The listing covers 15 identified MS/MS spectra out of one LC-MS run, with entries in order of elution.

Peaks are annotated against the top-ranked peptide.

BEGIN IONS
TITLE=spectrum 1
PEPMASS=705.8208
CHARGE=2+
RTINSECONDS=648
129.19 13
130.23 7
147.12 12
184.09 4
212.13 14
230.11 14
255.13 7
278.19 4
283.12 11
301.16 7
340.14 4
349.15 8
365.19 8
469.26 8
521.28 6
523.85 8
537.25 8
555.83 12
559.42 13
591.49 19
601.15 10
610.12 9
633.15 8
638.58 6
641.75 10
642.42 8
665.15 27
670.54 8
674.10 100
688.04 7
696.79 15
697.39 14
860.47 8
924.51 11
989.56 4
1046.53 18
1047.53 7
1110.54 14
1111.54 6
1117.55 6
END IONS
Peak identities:
| m/z | ion |
|---|---|
| 665.15 | y6+ |
| 591.49 | y11++ |
| 1046.53 | b11+ |
| 696.79 | prec-H2O++ |
| 230.11 | b3+ |
| 1110.54 | y10+ |
| 212.13 | b3-H2O+ |
| 559.42 | b12++ |
| 129.19 | b2+ or y1-H2O+ |
| 555.83 | y10++ |
| 147.12 | y1+ |
| 283.12 | b4-H2O+ |
| 924.51 | y8+ |
| 641.75 | y12++ |
| 365.19 | y3+ |
| 523.85 | b11++ |
| 670.54 | y13++ |
| 537.25 | y5+ |
| 469.26 | b6-H2O+ |
| 301.16 | b4+ |
| 1047.53 | b11+ M+1 |
| 1111.54 | y10+ M+1 |
| 1117.55 | b12+ |
| 340.14 | b5-H2O+ |
Possible sequences: {"AGTAGEMQKGDAM[+15.9949]K": "almost certain"}
Modified residues: oxidation on M13; Protein: Lipoprotein (KEC54_19145, A0AAX3WDE1); Observed mass: 1409.627 Da

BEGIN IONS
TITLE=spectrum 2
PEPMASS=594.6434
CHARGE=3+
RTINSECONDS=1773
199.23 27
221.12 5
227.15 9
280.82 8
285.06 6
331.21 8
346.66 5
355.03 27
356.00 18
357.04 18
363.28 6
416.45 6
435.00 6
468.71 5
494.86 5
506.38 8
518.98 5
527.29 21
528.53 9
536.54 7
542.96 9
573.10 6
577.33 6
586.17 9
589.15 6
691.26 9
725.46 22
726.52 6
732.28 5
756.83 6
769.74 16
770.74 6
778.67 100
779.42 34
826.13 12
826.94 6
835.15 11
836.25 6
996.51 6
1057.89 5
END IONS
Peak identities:
| m/z | ion |
|---|---|
| 778.67 | y14++ |
| 199.23 | a2+ |
| 725.46 | y7+ |
| 527.29 | y5+ |
| 769.74 | y14-H2O++ or y14-NH3++ |
| 826.13 | y15-H2O++ or y8+ |
| 835.15 | y15++ |
| 227.15 | b2+ |
| 363.28 | y7++ |
| 726.52 | y7+ M+1 |
Possible sequences: {"LLTENRDNTPTPTGPR": "highly likely"}
Modified residues: none; Protein: Small ribosomal subunit biogenesis GTPase RsgA (rsgA, A0AAX3WJV6); Observed mass: 1780.908 Da

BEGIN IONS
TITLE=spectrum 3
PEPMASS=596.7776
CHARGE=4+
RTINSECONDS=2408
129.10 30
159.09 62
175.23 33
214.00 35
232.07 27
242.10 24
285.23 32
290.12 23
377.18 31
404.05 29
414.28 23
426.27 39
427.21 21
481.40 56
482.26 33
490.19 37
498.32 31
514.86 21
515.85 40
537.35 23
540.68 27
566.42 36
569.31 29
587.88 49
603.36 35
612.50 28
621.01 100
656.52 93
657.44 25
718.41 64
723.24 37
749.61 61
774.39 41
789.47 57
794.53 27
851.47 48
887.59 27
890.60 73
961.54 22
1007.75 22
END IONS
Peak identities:
| m/z | ion |
|---|---|
| 621.01 | y11++ |
| 656.52 | y12++ |
| 159.09 | Imm-W |
| 749.61 | y13++ |
| 851.47 | y8+ |
| 774.39 | b7+ |
| 426.27 | y8++ |
| 175.23 | y1+ |
| 285.23 | y5++ |
| 498.32 | y4+ |
| 569.31 | y5+ |
| 887.59 | b8+ |
| 540.68 | y10++ |
| 794.53 | y7+ |
| 242.10 | b2+ |
| 537.35 | b9++ |
| 290.12 | y2+ |
| 414.28 | b4+ |
| 961.54 | y9-H2O+ |
| 427.21 | y3+ |
Possible sequences: {"IKDGAC[+57.0215]EIWAC[+57.0215]TQGPQAAHDR": "almost certain"}
Modified residues: carbamidomethylation on C6 and carbamidomethylation on C11; Observed mass: 2383.081 Da

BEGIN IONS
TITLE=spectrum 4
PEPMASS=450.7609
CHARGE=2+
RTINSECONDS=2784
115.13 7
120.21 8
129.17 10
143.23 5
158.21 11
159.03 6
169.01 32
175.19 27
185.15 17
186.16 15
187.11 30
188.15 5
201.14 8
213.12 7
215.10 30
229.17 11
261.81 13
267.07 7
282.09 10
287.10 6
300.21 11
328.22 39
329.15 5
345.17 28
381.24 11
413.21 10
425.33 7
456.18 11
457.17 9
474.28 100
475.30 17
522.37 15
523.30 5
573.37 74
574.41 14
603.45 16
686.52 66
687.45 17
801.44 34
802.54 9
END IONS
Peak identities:
| m/z | ion |
|---|---|
| 474.28 | y4+ |
| 573.37 | y5+ |
| 686.52 | y6+ |
| 328.22 | b3+ |
| 801.44 | y7+ |
| 187.11 | a2+ |
| 215.10 | b2+ |
| 345.17 | y3+ |
| 175.19 | y1+ |
| 475.30 | y4+ M+1 |
| 687.45 | y6+ M+1 |
| 574.41 | y5+ M+1 |
| 300.21 | a3+ |
| 456.18 | y4-H2O+ |
| 158.21 | y1-NH3+ |
| 802.54 | y7+ M+1 |
| 287.10 | y5++ |
Possible sequences: {"VDLVEAVR": "almost certain"}
Modified residues: none; Protein: UDP-N-acetylglucosamine 2-epimerase (TK0001_1609, A0A2N9ALI2); Observed mass: 899.507 Da

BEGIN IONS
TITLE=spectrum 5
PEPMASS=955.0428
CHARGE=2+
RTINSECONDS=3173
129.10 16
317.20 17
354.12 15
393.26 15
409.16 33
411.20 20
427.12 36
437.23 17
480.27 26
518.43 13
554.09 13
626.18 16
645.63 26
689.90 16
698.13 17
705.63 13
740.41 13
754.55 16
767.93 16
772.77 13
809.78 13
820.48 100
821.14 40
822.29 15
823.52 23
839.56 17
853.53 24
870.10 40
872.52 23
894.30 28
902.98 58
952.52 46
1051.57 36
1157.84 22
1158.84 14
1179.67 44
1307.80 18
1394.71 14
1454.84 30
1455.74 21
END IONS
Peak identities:
| m/z | ion |
|---|---|
| 820.48 | y18++ |
| 870.10 | y19++ |
| 1454.84 | y16-NH3+ |
| 872.52 | y10+ |
| 1157.84 | y13+ |
| 1455.74 | y16-NH3+ M+1 |
| 839.56 | a9+ |
| 437.23 | y10++ |
| 317.20 | y3+ |
| 129.10 | y1-H2O+ |
| 1158.84 | y13+ M+1 |
| 1394.71 | a16+ |
Possible sequences: {"VAVPAEGKDAVSAGGLAVAVK": "highly likely"}
Modified residues: none; Protein: Trehalose-6-phosphate synthase (otsA, A0A1S1P7S5); Observed mass: 1908.071 Da

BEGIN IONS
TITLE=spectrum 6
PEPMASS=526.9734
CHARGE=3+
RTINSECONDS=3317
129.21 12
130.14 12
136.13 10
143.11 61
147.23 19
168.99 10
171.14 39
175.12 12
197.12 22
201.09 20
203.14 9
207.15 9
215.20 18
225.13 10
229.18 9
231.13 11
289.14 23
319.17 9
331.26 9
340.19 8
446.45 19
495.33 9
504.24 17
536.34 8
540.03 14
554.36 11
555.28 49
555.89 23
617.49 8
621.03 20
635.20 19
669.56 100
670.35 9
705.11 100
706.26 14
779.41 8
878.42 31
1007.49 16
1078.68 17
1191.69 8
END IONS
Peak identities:
| m/z | ion |
|---|---|
| 705.11 | y13++ |
| 669.56 | y12++ |
| 143.11 | a2+ |
| 555.28 | y10++ |
| 171.14 | b2+ |
| 621.03 | y11++ |
| 446.45 | y4+ |
| 147.23 | y1+ |
| 129.21 | y1-H2O+ |
| 331.26 | y3+ |
Possible sequences: {"AVAPMPRPVTLDAIK": "almost certain"}
Modified residues: none; Protein: Ubiquinol-cytochrome C reductase (BK022_24800, A0A1S1P0I2); Observed mass: 1577.898 Da

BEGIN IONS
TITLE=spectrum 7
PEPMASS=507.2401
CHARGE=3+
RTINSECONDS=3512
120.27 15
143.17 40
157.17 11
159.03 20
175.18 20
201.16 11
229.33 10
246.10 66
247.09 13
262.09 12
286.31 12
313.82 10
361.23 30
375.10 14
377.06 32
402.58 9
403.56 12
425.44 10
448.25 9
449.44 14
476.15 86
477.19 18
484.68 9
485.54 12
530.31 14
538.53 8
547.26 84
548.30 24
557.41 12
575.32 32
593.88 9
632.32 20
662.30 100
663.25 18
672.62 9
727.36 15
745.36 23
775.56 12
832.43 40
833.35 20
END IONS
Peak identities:
| m/z | ion |
|---|---|
| 662.30 | y6+ |
| 476.15 | b4+ or y4+ |
| 547.26 | y5+ |
| 246.10 | y2+ |
| 832.43 | y8+ |
| 575.32 | b5+ |
| 377.06 | b3+ |
| 361.23 | y3+ |
| 548.30 | y5+ M+1 |
| 745.36 | b7+ |
| 175.18 | y1+ |
| 833.35 | y8+ M+1 |
| 663.25 | y6+ M+1 |
| 727.36 | b7-H2O+ |
| 262.09 | b2+ |
| 157.17 | y1-H2O+ |
Possible sequences: {"TC[+57.0215]DVVIGLDADDAR": "almost certain"}
Modified residues: carbamidomethylation on C2; Protein: Methanol oxidation protein MxaJ (mxaJ, A0A2N9AKP6); Observed mass: 1518.698 Da

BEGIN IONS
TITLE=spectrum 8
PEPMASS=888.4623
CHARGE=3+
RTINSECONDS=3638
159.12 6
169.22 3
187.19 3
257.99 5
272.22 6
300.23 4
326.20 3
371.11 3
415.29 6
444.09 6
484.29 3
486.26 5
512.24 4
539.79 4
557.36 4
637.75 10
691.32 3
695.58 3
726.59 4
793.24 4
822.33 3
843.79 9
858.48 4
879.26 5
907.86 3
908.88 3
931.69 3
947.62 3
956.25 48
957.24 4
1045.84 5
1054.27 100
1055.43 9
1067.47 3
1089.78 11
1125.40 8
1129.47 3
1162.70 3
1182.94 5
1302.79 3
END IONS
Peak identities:
| m/z | ion |
|---|---|
| 1054.27 | y21++ |
| 956.25 | y19++ or b20++ |
| 1089.78 | y22++ |
| 637.75 | y19+++ |
| 843.79 | y16++ |
| 1125.40 | y23++ |
| 272.22 | a2+ |
| 415.29 | b3+ |
| 486.26 | b4+ |
| 879.26 | y17++ |
| 1182.94 | y24++ |
| 557.36 | b5+ |
| 300.23 | b2+ |
| 1302.79 | b14-H2O+ |
Possible sequences: {"WLDAAPVPGAPTSGFATTAVSRPTHR": "highly likely"}
Modified residues: none; Protein: DUF2628 domain-containing protein (KEC54_14415, A0AAX3WC70); Observed mass: 2662.365 Da

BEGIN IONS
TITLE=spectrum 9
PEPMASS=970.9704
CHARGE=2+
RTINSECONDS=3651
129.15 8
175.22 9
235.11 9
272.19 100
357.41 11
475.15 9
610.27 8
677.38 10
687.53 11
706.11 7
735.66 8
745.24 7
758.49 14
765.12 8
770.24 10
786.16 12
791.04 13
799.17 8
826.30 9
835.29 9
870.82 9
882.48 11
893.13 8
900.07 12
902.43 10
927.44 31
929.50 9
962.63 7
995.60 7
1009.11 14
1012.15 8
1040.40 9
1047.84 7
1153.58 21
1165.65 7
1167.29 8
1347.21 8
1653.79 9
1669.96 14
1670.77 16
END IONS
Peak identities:
| m/z | ion |
|---|---|
| 272.19 | y2+ |
| 927.44 | y9+ |
| 1153.58 | y11+ |
| 1670.77 | b16+ M+1 |
| 1669.96 | b16+ |
| 770.24 | b7-H2O+ |
| 175.22 | y1+ |
| 1040.40 | y10+ |
Possible sequences: {"TVQDC[+57.0215]AILLGSMAGHDPR": "highly likely"}
Modified residues: carbamidomethylation on C5; Protein: Glutamyl-tRNA(Gln) amidotransferase subunit A (gatA, A9W748); Observed mass: 1939.926 Da

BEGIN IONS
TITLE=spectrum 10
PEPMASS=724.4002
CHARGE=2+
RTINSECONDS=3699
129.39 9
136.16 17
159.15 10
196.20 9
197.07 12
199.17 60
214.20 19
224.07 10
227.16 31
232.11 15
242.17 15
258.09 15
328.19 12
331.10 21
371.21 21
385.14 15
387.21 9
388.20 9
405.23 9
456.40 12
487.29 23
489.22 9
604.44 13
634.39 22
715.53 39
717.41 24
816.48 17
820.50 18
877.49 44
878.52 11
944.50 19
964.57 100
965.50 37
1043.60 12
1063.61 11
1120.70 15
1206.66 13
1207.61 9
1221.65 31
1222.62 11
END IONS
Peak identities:
| m/z | ion |
|---|---|
| 964.57 | y10+ |
| 199.17 | a2+ |
| 877.49 | y9+ |
| 715.53 | prec-H2O++ |
| 965.50 | y10+ M+1 |
| 1221.65 | y13+ |
| 227.16 | b2+ |
| 487.29 | y5+ |
| 634.39 | y6+ |
| 331.10 | y3+ |
| 214.20 | y2-H2O+ |
| 820.50 | y8+ |
| 1120.70 | y12+ |
| 232.11 | y2+ |
| 385.14 | b4+ |
| 456.40 | a5+ |
| 328.19 | b3+ |
| 878.52 | y9+ M+1 |
| 1222.62 | y13+ M+1 |
| 1063.61 | y11+ |
Possible sequences: {"IITGVSGGEFGVVGR": "almost certain"}
Modified residues: none; Observed mass: 1446.786 Da

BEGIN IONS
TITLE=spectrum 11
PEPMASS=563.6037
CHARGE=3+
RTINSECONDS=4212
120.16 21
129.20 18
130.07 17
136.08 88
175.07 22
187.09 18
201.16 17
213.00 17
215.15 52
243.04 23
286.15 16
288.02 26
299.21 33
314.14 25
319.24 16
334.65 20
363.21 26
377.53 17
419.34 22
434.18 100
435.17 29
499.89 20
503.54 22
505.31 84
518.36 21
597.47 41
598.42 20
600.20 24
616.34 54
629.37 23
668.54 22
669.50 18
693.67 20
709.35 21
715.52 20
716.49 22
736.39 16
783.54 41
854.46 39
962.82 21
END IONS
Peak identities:
| m/z | ion |
|---|---|
| 434.18 | y4+ |
| 136.08 | Imm-Y |
| 505.31 | y5+ |
| 215.15 | a2+ |
| 783.54 | y7+ |
| 854.46 | y8+ |
| 435.17 | y4+ M+1 |
| 363.21 | y3+ |
| 314.14 | b3+ |
| 243.04 | b2+ |
| 175.07 | y1+ |
| 668.54 | y6+ |
| 120.16 | Imm-F |
| 334.65 | y6++ |
| 286.15 | a3+ |
| 736.39 | b7+ |
Possible sequences: {"LEAMSFGVADYAASTR": "almost certain"}
Modified residues: none; Protein: CoA ester lyase (mclA, P71503); Observed mass: 1687.789 Da

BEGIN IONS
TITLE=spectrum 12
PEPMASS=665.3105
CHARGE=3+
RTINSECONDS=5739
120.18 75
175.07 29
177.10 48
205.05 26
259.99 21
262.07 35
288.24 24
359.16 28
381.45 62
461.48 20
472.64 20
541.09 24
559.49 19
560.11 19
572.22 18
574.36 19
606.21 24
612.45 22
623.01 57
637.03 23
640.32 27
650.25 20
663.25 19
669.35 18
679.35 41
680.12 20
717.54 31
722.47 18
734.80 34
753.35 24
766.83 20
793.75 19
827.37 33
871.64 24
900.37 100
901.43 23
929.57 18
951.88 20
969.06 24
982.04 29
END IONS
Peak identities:
| m/z | ion |
|---|---|
| 900.37 | y7+ |
| 120.18 | Imm-F |
| 717.54 | y12++ |
| 606.21 | y5+ |
| 753.35 | y6+ |
| 901.43 | y7+ M+1 |
| 612.45 | b11-H2O++ |
| 259.99 | b2+ |
Possible sequences: {"C[+57.0215]VISTSFADIFFNNC[+57.0215]AK": "highly likely"}
Modified residues: carbamidomethylation on C1 and carbamidomethylation on C15; Protein: 3-isopropylmalate dehydratase small subunit (leuD, A9VZG4); Observed mass: 1992.910 Da

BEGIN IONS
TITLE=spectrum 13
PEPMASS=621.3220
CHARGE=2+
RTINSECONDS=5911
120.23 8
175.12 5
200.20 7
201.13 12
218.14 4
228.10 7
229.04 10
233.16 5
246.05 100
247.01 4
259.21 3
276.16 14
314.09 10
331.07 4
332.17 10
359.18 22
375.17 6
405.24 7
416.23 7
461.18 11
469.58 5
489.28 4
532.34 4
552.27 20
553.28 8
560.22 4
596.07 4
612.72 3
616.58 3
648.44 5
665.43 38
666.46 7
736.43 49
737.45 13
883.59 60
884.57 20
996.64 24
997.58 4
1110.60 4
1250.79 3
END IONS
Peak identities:
| m/z | ion |
|---|---|
| 246.05 | b2+ |
| 883.59 | y7+ |
| 736.43 | y6+ |
| 665.43 | y5+ |
| 996.64 | y8+ |
| 359.18 | b3+ |
| 884.57 | y7+ M+1 |
| 552.27 | y4+ |
| 276.16 | y2+ |
| 737.45 | y6+ M+1 |
| 229.04 | b2-NH3+ |
| 553.28 | y4+ M+1 |
| 120.23 | Imm-F |
| 666.46 | y5+ M+1 |
| 228.10 | b2-H2O+ |
| 405.24 | y3+ |
| 175.12 | y1+ |
| 648.44 | y5-NH3+ |
| 560.22 | b5-NH3+ |
| 1110.60 | y9+ |
| 997.58 | y8+ M+1 |
| 489.28 | b4-NH3+ |
| 218.14 | a2+ |
| 331.07 | a3+ |
| 259.21 | y2-NH3+ |
Possible sequences: {"MNIFALFETR": "almost certain"}
Modified residues: none; Protein: Arginine--tRNA ligase (argS, A9W7L3); Observed mass: 1240.629 Da

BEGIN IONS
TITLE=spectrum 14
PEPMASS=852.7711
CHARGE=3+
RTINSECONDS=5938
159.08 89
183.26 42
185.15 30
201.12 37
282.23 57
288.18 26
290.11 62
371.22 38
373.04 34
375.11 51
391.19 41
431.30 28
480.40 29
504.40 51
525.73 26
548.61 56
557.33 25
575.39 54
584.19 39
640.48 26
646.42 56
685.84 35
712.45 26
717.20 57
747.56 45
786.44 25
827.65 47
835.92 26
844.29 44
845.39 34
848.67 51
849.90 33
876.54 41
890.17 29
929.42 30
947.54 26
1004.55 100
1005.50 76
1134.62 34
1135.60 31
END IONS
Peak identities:
| m/z | ion |
|---|---|
| 1004.55 | y10+ |
| 159.08 | Imm-W |
| 1005.50 | y10+ M+1 |
| 282.23 | b3-H2O+ |
| 646.42 | y6+ |
| 575.39 | y5+ |
| 504.40 | y4+ |
| 375.11 | y3+ |
| 747.56 | y7+ |
| 876.54 | y8+ |
| 584.19 | b13++ |
| 371.22 | b4+ |
| 201.12 | b2+ |
| 712.45 | b15++ |
| 288.18 | y5++ |
| 835.92 | y17-H2O++ |
| 947.54 | y9+ |
| 557.33 | b6+ |
Possible sequences: {"VTVAADPTLGVAAAWEGAETAAETVR": "highly likely"}
Modified residues: none; Protein: Glycine cleavage T protein (Aminomethyl transferase) (TK0001_1129, A0A2N9AK32); Observed mass: 2555.291 Da

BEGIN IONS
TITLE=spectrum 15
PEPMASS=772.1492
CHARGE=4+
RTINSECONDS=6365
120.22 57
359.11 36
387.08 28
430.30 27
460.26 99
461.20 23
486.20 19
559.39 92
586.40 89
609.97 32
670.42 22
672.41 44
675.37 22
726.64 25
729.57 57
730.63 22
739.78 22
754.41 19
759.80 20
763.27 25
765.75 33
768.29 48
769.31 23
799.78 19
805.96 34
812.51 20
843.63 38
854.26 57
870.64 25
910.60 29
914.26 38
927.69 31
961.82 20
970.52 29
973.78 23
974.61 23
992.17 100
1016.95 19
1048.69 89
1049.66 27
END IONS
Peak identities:
| m/z | ion |
|---|---|
| 992.17 | b17++ |
| 460.26 | y4+ |
| 559.39 | y5+ |
| 1048.69 | b18++ |
| 854.26 | b15++ |
| 729.57 | y7+ |
| 120.22 | Imm-F |
| 672.41 | y6+ |
| 843.63 | y8+ |
| 359.11 | y3+ |
| 927.69 | b16++ |
| 970.52 | y17-H2O++ |
| 387.08 | b4-NH3+ or b7++ |
| 461.20 | y4+ M+1 |
| 675.37 | b6+ |
| 730.63 | y7+ M+1 |
Possible sequences: {"GFAQRDPLNEYKSEAFELFNGLVTALR": "highly likely"}
Modified residues: none; Protein: Protein translocase subunit SecA (secA, B7KUB4); Observed mass: 3084.568 Da

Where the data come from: The sample was taken from Methylorubrum extorquens PA1. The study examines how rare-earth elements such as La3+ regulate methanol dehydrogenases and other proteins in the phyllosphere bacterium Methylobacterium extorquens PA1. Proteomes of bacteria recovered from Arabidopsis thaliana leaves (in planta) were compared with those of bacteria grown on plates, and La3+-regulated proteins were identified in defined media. The sample: strain: PA1; material: bacterial cells. Digestion enzyme: trypsin. Instrument and fragmentation method: Orbitrap Fusion, HCD. The fragment scans are low resolution (about ±0.5 m/z).